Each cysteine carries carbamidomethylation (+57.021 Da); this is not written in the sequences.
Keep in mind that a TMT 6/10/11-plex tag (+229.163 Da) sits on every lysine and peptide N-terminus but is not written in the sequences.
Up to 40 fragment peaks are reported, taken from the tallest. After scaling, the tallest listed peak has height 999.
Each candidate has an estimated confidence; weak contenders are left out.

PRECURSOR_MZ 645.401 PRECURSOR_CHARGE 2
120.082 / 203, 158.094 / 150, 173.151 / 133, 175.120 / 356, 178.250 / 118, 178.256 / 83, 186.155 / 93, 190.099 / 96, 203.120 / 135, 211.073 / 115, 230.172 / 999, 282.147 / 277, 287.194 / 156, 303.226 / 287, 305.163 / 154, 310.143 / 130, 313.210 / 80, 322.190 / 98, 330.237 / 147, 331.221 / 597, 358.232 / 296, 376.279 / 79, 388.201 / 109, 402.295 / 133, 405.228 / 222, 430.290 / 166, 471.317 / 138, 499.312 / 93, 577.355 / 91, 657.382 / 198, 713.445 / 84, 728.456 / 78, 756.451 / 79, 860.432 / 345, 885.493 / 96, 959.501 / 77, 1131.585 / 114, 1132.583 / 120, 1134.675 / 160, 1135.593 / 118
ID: QILESNK
Probability correct: 0.90
Modified residues: only the fixed ones
Calculated monoisotopic mass: 1288.7756 Da
Intensity explained: 25%
Bonds covered: 4 of 6
Order not fixed by the main ion series: L3-E4, S5-N6
Fragment assignments: cleaved tag at 230.172 | a_1 at 330.237 | b_1 at 358.232 | y_1 at 376.279 | b_2 at 471.317 | y_3 at 577.355 | b_4 at 713.445

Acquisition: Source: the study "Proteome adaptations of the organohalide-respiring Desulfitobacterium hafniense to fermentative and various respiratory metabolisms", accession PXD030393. Source species: Desulfitobacterium hafniense DCB-2. The enzyme used for digestion was trypsin. Instrument used: Orbitrap Fusion Lumos. Fragmentation used: HCD.